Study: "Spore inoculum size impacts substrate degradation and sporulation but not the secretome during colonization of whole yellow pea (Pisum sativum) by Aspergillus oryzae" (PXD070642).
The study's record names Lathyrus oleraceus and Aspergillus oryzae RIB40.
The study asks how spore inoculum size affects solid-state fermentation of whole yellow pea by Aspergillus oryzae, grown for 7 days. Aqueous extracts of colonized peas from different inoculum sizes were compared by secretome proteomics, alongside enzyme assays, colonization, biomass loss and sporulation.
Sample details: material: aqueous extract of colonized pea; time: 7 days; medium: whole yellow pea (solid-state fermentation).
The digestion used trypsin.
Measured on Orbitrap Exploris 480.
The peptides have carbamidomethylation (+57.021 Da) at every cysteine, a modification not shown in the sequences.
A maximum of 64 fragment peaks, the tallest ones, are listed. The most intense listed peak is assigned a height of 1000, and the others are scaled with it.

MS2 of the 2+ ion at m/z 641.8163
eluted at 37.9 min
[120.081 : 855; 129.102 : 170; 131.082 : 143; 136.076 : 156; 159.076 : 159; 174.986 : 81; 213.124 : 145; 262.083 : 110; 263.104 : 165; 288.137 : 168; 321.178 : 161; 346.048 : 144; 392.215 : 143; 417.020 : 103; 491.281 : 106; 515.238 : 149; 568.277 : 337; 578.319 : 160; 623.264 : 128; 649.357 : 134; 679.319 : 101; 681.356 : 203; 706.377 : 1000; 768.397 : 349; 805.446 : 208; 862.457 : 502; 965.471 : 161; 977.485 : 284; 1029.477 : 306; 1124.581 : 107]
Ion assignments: 706.377 (y8), 120.081 (imm. F), 862.457 (y10), 977.485 (y11), 805.446 (y9), 129.102 (y1-H2O), 288.137 (b3-H2O), 263.104 (FD internal), 321.178 (y3), 578.319 (y6), 159.076 (b2), 392.215 (y4), 131.082 (a2), 649.357 (y7), 491.281 (y5)
ID: GTFDGVGASVASSK - firm, 99%
Cleavages seen: 10 of 13
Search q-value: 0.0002
Taxon: Aspergillus oryzae
Observed mass: 1281.618 Da
Residues the ladder does not order: G1-T2, S12-K14